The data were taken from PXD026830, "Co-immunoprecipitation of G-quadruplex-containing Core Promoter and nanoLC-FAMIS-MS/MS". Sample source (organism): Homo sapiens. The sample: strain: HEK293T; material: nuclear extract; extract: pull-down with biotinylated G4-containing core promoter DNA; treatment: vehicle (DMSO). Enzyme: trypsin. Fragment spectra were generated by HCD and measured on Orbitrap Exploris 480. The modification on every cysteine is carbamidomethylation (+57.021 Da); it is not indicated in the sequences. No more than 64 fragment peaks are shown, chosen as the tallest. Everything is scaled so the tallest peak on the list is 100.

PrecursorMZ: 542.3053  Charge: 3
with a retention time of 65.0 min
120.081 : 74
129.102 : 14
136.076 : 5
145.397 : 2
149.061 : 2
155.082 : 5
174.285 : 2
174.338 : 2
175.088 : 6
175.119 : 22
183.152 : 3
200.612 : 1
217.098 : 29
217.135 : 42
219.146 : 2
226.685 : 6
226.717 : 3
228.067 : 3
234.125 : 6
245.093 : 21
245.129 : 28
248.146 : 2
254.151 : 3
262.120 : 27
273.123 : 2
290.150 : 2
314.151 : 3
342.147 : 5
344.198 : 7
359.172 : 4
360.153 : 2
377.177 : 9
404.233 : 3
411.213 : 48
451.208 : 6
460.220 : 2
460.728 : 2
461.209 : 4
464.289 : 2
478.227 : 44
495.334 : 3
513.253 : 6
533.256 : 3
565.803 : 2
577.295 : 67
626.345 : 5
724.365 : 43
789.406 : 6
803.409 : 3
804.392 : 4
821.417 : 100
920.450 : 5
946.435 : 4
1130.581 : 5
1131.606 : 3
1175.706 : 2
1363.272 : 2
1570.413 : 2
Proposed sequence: KIPGVPIMYISNHR
Certainty: good, 90%
Modified residues: none | Intensity explained: 8% | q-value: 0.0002 | Residues the ladder does not order: K1-V5, P6-I7, S11-H13
Annotated peaks: 175.119 [y1]; 513.253 [y4]; 626.345 [y5]; 789.406 [y6]; 920.450 [y7]; 460.728 [y7 2+]; 1130.581 [y9]; 565.803 [y9 2+]; 495.334 [b5]; 136.076 [immonium Y]
Likely interfering peptide: FNPFVTSDR, charge 2, m/z 541.77; its peaks: 262.120 [b2]; 290.150 [y2]; 359.172 [b3]; 478.227 [y4]; 577.295 [y5]; 724.365 [y6]; 821.417 [y7]